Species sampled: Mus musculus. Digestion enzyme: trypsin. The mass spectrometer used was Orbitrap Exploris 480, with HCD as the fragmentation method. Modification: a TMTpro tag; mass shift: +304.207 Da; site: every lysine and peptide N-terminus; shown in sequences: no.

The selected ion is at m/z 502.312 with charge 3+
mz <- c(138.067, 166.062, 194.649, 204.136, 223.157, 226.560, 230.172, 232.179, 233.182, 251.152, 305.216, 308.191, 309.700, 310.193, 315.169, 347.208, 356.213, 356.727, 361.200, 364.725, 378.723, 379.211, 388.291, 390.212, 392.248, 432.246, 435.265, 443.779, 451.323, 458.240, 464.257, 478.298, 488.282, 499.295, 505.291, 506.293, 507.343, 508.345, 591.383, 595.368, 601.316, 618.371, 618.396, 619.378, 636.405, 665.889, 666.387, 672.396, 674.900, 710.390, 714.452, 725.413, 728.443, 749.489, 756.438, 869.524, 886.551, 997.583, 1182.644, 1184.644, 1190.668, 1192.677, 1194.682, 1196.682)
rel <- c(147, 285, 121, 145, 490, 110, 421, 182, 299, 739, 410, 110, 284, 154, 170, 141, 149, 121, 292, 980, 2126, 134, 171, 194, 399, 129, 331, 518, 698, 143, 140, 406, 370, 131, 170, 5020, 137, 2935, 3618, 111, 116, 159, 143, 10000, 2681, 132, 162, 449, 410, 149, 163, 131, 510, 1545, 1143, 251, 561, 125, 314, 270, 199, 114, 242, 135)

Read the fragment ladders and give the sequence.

In neutral form, the 3+ precursor at m/z 502.312 has a mass of 1503.914 Da.

From a start of water plus a proton (19.018), the y ions read from the C-terminal end:
y1 451.323: +432.305 = K(+304.21)
y2 508.345: +57.022 = G
y3 636.405: +128.060 = Q
y4 749.489: +113.084 = L/I
y5 886.551: +137.062 = H
Final y -> MH+: 618.37 = an unread stretch

b ions read from the N-terminal end; the starting point is a proton (1.007):
b1 392.248: +391.241 = S with the terminal +304.21
b2 506.293: +114.045 = N
b3 619.378: +113.085 = L/I
b4 756.438: +137.060 = H
b5 869.524: +113.086 = L/I
b6 997.583: +128.059 = Q
What is left from the last b ion to MH+ less water: 489.33 = possibly G + K(+304.21)

It matches SNIHLQGK, which is 1503.902 Da by calculation. Caveat: nothing in these steps tells L from I.

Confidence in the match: confident
Peak assignments: int IH-CO = 223.157 | int IH = 251.152 | intact tag = 305.216 | y3-NH3++ = 310.193 | b4++ = 378.723 | int HLQ = 379.211 | b1 = 392.248 | b5++ = 435.265 | y5++ = 443.779 | y1 = 451.323 | a2 = 478.298 | b2-H2O = 488.282 | b6++ = 499.295 | b2 = 506.293 | y2 = 508.345 | a3 = 591.383 | y3-H2O = 618.396 | b3 = 619.378 | y3 = 636.405 | a4 = 728.443 | y4 = 749.489 | b4 = 756.438 | b5 = 869.524 | y5 = 886.551 | b6 = 997.583